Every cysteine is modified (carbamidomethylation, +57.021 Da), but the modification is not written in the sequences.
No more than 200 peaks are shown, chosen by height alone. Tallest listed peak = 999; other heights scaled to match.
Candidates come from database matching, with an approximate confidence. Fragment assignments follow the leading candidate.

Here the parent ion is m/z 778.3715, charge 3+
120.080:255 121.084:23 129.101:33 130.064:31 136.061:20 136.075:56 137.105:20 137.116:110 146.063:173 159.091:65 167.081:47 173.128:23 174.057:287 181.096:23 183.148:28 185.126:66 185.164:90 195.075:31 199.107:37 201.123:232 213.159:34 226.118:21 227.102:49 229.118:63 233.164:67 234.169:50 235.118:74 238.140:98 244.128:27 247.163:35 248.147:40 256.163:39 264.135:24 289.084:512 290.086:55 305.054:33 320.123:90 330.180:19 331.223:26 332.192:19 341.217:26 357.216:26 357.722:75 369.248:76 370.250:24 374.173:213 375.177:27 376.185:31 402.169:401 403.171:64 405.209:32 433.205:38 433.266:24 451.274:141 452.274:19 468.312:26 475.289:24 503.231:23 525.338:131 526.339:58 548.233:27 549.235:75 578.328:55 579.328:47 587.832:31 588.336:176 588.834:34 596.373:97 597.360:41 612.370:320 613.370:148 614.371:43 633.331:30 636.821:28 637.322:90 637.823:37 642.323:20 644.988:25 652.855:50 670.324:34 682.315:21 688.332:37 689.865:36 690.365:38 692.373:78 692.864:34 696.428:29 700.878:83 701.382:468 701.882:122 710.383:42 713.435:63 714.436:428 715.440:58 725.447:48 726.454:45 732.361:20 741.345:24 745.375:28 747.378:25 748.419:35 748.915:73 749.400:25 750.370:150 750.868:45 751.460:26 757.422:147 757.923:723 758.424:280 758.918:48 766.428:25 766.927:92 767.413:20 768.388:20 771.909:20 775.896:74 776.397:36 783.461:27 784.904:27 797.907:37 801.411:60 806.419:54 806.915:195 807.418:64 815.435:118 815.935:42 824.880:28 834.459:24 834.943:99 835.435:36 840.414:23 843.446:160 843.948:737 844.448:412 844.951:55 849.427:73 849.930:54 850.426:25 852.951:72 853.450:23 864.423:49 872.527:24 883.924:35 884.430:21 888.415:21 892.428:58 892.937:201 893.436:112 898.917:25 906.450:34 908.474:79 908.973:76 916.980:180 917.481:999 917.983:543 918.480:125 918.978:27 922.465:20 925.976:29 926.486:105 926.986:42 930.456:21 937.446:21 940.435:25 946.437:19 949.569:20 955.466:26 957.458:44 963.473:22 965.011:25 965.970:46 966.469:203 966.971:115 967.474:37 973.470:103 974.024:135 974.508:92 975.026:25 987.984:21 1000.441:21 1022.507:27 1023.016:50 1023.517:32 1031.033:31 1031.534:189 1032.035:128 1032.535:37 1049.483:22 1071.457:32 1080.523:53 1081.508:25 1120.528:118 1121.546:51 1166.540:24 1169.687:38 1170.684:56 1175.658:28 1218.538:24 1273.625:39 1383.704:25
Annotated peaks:
- 917.481: y(17)-H3PO4++
- 843.948: y(16)-H3PO4++
- 757.923: y(14)-H3PO4++
- 917.983: y(17)-H3PO4++ isotope
- 289.084: b(2)
- 701.382: y(13)-H3PO4++
- 714.436: y(7)
- 844.448: y(16)-H3PO4++ isotope
- 402.169: b(3)
- 174.057: b(1)
- 758.424: y(14)-H3PO4++ isotope
- 120.080: immonium F
- 201.123: int DL-CO
- 374.173: a(3)
- 966.469: y(17)++
- 892.937: y(16)++
- 806.915: y(14)++
- 1031.534: y(19)-H3PO4++
- 588.336: y(11)-H3PO4++
- 146.063: a(1)
- 750.370: y(13)++
- 451.274: y(5)
- 974.024: y(18)-H3PO4++
- 1032.035: y(19)-H3PO4++ isotope
- 918.480: y(17)-H3PO4++ 2nd isotope
- 701.882: y(13)-H3PO4++ isotope
- 815.435: y(15)-H3PO4++
- 966.971: y(17)++ isotope
- 893.436: y(16)++ isotope
- 137.116: y(1)-H2O
- 320.123: int FGD
- 637.322: y(11)++
- 357.722: y(7)++
- 549.235: b(4)
- 807.418: y(14)++ isotope
- 403.171: b(3) isotope
- 229.118: int DL
- 715.440: y(7) isotope
- 844.951: y(16)-H3PO4++ 2nd isotope
- 290.086: b(2) isotope
- 1080.523: y(19)++
- 1023.016: y(18)++
- 652.855: y(12)-H3PO4++
- 864.423: y(15)++
- 227.102: int PE
- 758.918: y(14)-H3PO4++ 2nd isotope
- 750.868: y(13)++ isotope
- 957.458: y(17)-H2O++
- 815.935: y(15)-H3PO4++ isotope
- 433.205: int DLFG
- 637.823: y(11)++ isotope
- 199.107: int PE-CO
- 797.907: y(14)-H2O++
- 967.474: y(17)++ 2nd isotope
- 1032.535: y(19)-H3PO4++ 2nd isotope
- 883.924: y(16)-H2O++
- 588.834: y(11)-H3PO4++ isotope
- 1023.517: y(18)++ isotope
- 376.185: int DLF
- 1175.658: y(11)-H3PO4
- 375.177: a(3) isotope
- 783.461: y(8)-H3PO4
- 918.978: y(17)-H3PO4++ 3rd isotope
- 475.289: y(9)-H3PO4++
- 121.084: immonium F isotope
- 884.430: y(16)-H2O++ isotope
- 949.569: y(9)-H3PO4
- 452.274: y(5) isotope
Peptide: (ac)-MDLFGDLPEPER(+10)S(ph)PR(+10)PAAGK(+8)
Match probability: 0.99
Alternatives: none found
Molecular formula: C79[13C]18H154N17[15N]10O34PS
Calculated monoisotopic mass: 2332.0917 Da
Precursor mass error: +0.4 ppm
Share of listed intensity explained: 63%
Bonds covered: 10 of 19
Source protein: Integrin-linked kinase-associated serine/threonine phosphatase 2C (ILKAP, Q9H0C8)
Taxon: Homo sapiens

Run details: Source species: Homo sapiens. Recorded on Orbitrap Fusion.